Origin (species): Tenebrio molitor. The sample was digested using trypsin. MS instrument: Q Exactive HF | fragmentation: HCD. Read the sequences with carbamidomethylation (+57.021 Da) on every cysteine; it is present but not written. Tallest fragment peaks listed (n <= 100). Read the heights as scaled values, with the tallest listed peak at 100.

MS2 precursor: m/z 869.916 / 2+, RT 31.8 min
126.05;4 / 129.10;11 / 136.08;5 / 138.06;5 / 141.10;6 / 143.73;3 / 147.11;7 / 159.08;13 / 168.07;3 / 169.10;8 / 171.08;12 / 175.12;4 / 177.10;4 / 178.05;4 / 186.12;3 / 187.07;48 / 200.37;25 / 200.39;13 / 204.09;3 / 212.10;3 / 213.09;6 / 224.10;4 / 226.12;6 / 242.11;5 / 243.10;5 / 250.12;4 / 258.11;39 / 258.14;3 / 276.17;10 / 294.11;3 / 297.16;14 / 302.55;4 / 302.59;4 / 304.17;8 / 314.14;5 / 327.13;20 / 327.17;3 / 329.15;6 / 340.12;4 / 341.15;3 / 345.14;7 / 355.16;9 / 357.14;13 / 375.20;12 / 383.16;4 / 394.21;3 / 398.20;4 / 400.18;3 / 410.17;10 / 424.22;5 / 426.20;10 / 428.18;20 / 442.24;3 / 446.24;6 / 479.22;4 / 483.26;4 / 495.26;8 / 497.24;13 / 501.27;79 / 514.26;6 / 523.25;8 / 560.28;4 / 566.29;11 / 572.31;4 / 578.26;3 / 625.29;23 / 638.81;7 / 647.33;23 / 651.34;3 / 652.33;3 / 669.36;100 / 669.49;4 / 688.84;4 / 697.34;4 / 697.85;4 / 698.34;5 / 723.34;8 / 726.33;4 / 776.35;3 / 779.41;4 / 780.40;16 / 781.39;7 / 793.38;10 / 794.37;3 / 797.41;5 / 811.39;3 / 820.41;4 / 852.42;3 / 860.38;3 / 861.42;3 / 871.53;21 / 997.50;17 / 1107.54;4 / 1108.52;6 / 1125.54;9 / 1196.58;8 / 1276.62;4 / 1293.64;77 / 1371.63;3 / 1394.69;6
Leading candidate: DAASTPAQEAQPAPQEK
How sure: 99%
Chemical formula: C72H115N21O29 | Explained intensity: 66% | Cleavages seen: 11 of 16 | Protein: glycogenin glucosyltransferase (GEV33_004062, A0A8J6HH77) | Position in protein: 926-942 | Species: Tenebrio molitor
Matched peaks: y(1)-H2O = 129.10, internal PA-CO = 141.10, y(1) = 147.11, a(2) = 159.08, internal PA = 169.10, b(2) = 187.07, internal QP = 226.12, b(3) = 258.11, y(2)-H2O = 258.14, internal PAQ = 297.16, b(4)-H2O = 327.13, internal AQE = 329.15, b(4) = 345.14, internal PQE = 355.16, internal QPAP = 394.21, internal TPAQ = 398.20, internal AQEA = 400.18, internal PAQE = 426.20, b(5)-H2O = 428.18, y(4)-H2O = 483.26, internal PAQEA = 497.24, y(4) = 501.27, internal PAPQE = 523.25, y(5) = 572.31, internal PAQEAQ = 625.29, y(12)-NH3(2+) = 638.81, y(12)(2+) = 647.33, y(6)-H2O = 651.34, y(6)-NH3 = 652.33, y(6) = 669.36, y(13)-H2O(2+) = 688.84, y(13)(2+) = 697.85, y(7)-H2O = 779.41, y(7)-NH3 = 780.40, y(7) = 797.41, y(9) = 997.50, y(10)-H2O = 1107.54, y(10)-NH3 = 1108.52, y(11) = 1196.58, y(12)-NH3 = 1276.62, y(12) = 1293.64, y(13) = 1394.69